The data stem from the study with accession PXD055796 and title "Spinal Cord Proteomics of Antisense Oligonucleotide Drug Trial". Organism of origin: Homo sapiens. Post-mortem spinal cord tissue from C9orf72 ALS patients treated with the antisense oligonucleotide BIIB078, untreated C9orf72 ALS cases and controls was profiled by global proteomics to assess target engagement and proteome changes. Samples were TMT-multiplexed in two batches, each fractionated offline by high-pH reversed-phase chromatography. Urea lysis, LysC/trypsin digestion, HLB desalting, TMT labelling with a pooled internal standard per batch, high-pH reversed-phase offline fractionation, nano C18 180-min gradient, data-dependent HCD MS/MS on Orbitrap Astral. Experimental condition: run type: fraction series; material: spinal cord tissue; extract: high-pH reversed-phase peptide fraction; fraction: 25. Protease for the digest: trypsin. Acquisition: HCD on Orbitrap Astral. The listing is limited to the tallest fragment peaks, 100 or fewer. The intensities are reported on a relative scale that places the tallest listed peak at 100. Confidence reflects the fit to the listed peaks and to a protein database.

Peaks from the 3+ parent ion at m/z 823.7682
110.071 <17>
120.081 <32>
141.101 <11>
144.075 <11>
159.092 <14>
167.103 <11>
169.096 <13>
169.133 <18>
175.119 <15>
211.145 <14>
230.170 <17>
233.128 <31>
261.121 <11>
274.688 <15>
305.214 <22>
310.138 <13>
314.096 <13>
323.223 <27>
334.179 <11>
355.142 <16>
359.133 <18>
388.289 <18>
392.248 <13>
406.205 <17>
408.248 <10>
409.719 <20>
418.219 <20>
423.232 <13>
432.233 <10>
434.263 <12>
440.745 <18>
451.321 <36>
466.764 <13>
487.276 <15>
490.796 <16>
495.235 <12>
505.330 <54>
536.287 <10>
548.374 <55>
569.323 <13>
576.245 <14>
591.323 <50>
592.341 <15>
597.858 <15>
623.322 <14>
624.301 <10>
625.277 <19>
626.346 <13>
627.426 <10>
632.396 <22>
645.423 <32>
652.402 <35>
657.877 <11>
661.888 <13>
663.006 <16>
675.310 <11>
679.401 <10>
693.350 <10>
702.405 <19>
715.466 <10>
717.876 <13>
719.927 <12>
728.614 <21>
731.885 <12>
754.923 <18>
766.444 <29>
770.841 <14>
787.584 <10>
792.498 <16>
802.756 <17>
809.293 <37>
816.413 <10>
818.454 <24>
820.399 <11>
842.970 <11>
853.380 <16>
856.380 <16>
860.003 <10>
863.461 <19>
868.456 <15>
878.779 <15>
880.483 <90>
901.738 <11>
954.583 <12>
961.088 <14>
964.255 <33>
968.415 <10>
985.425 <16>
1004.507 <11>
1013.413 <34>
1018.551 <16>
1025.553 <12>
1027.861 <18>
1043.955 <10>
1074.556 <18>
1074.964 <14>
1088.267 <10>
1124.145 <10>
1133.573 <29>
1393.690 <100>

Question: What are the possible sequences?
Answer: (+304.21)-SLFNNPVPYWEVQPATFR
Posterior probability: 99%

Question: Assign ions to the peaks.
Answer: {"120.081": "immonium F", "159.092": "immonium W", "175.119": "y1", "305.214": "cleaved tag", "392.248": "b1", "406.205": "y3-NH3", "423.232": "y3", "505.330": "b2", "576.245": "int PYWE", "591.323": "y5", "652.402": "b3", "675.310": "int PYWEV", "693.350": "y17^3+", "766.444": "b4", "818.454": "y7", "863.461": "b5-NH3", "880.483": "b5", "1133.573": "y9", "1393.690": "y11"}